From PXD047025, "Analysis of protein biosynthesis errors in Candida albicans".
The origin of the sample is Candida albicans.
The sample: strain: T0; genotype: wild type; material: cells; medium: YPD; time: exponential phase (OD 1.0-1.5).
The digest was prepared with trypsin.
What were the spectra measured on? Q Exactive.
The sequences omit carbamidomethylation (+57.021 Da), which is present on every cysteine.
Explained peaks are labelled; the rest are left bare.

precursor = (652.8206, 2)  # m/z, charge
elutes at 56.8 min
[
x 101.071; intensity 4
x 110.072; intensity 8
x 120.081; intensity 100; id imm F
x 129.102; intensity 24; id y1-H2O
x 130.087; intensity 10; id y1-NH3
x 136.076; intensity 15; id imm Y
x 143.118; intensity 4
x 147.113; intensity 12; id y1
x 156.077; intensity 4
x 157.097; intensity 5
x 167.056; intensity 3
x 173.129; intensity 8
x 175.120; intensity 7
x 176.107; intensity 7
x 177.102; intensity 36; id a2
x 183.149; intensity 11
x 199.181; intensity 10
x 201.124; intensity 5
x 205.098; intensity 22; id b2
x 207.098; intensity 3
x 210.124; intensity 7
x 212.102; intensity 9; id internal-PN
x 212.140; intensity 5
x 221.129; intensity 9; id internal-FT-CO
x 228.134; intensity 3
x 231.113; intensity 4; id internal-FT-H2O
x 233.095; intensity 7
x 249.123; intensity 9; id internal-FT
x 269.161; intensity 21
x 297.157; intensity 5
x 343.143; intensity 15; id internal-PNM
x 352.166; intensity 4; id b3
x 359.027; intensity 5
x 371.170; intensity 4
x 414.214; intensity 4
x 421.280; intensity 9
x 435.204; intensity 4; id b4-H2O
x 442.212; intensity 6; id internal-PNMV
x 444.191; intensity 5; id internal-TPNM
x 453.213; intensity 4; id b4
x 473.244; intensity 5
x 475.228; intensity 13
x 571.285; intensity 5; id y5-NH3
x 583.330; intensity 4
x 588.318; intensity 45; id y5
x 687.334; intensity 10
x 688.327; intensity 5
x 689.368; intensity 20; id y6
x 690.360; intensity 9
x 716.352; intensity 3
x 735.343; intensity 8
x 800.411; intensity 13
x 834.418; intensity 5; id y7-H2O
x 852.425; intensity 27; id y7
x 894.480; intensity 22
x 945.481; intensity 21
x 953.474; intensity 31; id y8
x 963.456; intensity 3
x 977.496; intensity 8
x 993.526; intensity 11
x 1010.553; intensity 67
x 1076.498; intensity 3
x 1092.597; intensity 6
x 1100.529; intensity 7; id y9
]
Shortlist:
#1 GFFTYTPNMVK [99%]
Modified residues: none; Theoretical neutral mass: 1303.6271 Da; Precursor error: -0.3 ppm; Backbone bonds with an ion: 6 of 10; Protein's organism: Candida albicans; Observed mass: 1303.627 Da